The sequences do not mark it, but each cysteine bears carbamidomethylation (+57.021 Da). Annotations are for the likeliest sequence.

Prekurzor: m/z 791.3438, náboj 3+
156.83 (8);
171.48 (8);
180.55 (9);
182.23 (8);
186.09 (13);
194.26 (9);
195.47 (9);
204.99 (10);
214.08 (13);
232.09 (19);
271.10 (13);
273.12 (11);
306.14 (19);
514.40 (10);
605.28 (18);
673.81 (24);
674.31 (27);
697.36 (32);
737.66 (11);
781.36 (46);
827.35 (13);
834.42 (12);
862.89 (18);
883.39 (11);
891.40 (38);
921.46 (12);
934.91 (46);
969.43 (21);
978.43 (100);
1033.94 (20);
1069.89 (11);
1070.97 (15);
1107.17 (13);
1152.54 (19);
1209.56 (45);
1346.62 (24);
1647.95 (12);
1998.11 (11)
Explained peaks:
  186.09 int GQ
  214.08 b3-H2O
  232.09 b3
  271.10 b4-H2O
  273.12 int SGQ
  605.28 y12(2+)
  673.81 y13(2+)
  674.31 y13(2+)+i
  697.36 y6
  781.36 y15(2+)
  834.42 y7
  862.89 y16(2+)
  891.40 y17(2+)
  921.46 y8
  934.91 y18(2+)
  969.43 y19-H2O(2+)
  978.43 y19(2+)
  1033.94 y20-NH3(2+)
  1070.97 y21(2+)
  1152.54 y11
  1209.56 y12
  1346.62 y13
Likeliest peptide: SGSGQSSGYSQHGSGSSHSSGYRK (99%)
Modified residues: none; Formula: C94H142N34O39; Theoretical neutral mass: 2371.0173 Da; Bond coverage: 12 of 23; Taxon: Homo sapiens; Precursor neutral mass: 2371.010 Da; Order not fixed by the main ion series: S1-S3, G4-Q5, S10-Q11, S14-S16, S19-K24

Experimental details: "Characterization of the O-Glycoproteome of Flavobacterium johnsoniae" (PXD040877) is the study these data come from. organism=Flavobacterium johnsoniae UW101. Conditions of this sample: strain: UW101; extract: SDS-PAGE gel bands, trypsin digest. Digestion enzyme: trypsin. The instrument was Orbitrap Fusion Lumos.